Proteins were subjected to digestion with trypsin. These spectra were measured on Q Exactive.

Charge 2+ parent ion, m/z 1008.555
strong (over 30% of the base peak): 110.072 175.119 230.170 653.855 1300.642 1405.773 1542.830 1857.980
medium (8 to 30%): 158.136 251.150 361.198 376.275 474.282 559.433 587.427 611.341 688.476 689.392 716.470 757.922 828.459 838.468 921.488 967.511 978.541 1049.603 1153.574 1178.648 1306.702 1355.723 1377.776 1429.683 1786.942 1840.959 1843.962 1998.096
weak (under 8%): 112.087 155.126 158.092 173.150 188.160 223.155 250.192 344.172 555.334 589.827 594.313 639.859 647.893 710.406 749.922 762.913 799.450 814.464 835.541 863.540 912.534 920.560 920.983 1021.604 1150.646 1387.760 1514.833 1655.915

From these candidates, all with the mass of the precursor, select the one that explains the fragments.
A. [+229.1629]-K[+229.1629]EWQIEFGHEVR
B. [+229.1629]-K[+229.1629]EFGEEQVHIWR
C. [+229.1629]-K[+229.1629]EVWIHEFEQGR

Answer: B ([+229.1629]-K[+229.1629]EFGEEQVHIWR). Totals of matched b and y ions: 7 for A, 23 for B and 6 for C.

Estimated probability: 99%
Peak identities: 110.072 = immonium H, 112.087 = immonium R-NH3, 158.092 = y1-NH3+, 175.119 = y1+, 223.155 = int. HI-CO, 230.170 = whole tag, 251.150 = int. HI, 344.172 = y2-NH3+, 361.198 = y2+, 474.282 = y3+, 559.433 = a1+, 587.427 = b1+, 589.827 = b6++, 594.313 = y4-NH3+, 611.341 = y4+, 653.855 = b7++, 688.476 = a2+, 710.406 = y5+, 716.470 = b2+, 762.913 = b9-H2O++, 828.459 = b10++, 835.541 = a3+, 838.468 = y6+, 863.540 = b3+, 920.560 = b4+, 967.511 = y7+, 1021.604 = a5+, 1049.603 = b5+, 1150.646 = a6+, 1153.574 = y9+, 1178.648 = b6+, 1300.642 = y10+, 1306.702 = b7+, 1377.776 = a8+, 1387.760 = b8-H2O+, 1405.773 = b8+, 1429.683 = y11+, 1514.833 = a9+, 1542.830 = b9+, 1655.915 = b10+